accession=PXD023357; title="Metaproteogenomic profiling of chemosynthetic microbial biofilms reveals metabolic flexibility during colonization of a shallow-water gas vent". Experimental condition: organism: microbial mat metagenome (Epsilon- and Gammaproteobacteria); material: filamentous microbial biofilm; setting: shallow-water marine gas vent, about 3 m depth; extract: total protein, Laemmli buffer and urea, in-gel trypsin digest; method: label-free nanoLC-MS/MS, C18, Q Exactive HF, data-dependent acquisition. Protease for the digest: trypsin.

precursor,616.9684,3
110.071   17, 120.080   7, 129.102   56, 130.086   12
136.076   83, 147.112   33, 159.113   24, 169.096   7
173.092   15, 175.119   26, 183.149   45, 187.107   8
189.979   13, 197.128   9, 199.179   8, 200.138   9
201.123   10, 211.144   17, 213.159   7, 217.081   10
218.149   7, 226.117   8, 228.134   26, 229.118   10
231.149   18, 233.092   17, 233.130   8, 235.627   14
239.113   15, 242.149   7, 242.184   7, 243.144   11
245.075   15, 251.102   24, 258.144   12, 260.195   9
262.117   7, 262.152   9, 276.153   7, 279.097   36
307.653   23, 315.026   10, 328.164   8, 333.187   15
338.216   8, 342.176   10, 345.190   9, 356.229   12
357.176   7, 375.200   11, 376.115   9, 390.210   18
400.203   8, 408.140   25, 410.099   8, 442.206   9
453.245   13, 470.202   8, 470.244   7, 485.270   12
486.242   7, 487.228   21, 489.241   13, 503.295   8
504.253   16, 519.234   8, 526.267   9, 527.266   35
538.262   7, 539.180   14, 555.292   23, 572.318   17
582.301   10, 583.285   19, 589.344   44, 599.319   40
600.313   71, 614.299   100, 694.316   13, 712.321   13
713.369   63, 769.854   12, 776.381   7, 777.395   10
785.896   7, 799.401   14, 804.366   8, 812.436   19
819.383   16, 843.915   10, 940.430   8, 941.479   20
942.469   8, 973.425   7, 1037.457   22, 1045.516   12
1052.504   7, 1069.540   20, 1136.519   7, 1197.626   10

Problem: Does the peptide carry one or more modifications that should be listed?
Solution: The answer is no.

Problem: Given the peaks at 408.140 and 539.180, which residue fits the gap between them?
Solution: The match is methionine (M): gap 131.040, residue mass 131.040.

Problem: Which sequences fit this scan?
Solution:
  YDEMIKQEVVSGHASR 99%

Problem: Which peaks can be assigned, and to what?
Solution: y1 at 175.12, y2 at 262.15, y3 at 333.19, y4 at 470.24, y4^2 at 235.63, y5 at 527.27, y6 at 614.30, y6^2 at 307.65, y7 at 713.37, y8 at 812.44, y9 at 941.48, y10 at 1069.54, y11 at 1197.63, y11^2 at 599.32, y14^2 at 785.90, b2 at 279.10, b3 at 408.14, b4 at 539.18, b8 at 1037.46, b8^2 at 519.23, b9 at 1136.52, y10-17 at 1052.50, y10-18^2 at 526.27, y14-17^2 at 777.40, a2 at 251.10, int. QEV at 357.18, int. DEM at 376.12, int. KQEV at 485.27, immonium H at 110.07, immonium Y at 136.08